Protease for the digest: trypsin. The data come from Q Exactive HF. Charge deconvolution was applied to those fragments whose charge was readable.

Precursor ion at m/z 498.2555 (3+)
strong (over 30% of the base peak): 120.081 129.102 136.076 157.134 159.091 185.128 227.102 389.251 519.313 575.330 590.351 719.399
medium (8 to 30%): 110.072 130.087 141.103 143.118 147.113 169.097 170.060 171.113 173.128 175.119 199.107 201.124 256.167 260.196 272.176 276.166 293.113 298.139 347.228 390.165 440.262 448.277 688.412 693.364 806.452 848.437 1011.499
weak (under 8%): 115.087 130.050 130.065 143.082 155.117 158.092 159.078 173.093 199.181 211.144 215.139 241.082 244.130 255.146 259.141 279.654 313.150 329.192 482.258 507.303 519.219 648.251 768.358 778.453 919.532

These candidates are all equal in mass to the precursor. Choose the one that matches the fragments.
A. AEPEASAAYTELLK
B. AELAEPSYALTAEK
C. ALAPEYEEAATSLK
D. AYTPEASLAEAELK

(C)
A count of matched b and y ions gives 3 for A, 1 for B, 12 for C and 2 for D.

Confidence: high
Identified fragments: 136.076 -> imm Y, 157.134 -> a2, 185.128 -> b2, 590.351 -> y6, 519.313 -> y5, 719.399 -> y7, 129.102 -> y1-H2O, 147.113 -> y1, 448.277 -> y4, 347.228 -> y3, 390.165 -> int. PEY, 1011.499 -> y9, 130.087 -> y1-NH3, 260.196 -> y2, 298.139 -> int. APE, 848.437 -> y8, 256.167 -> b3, 482.258 -> b5, 648.251 -> int. PEYEE, 244.130 -> int. AAT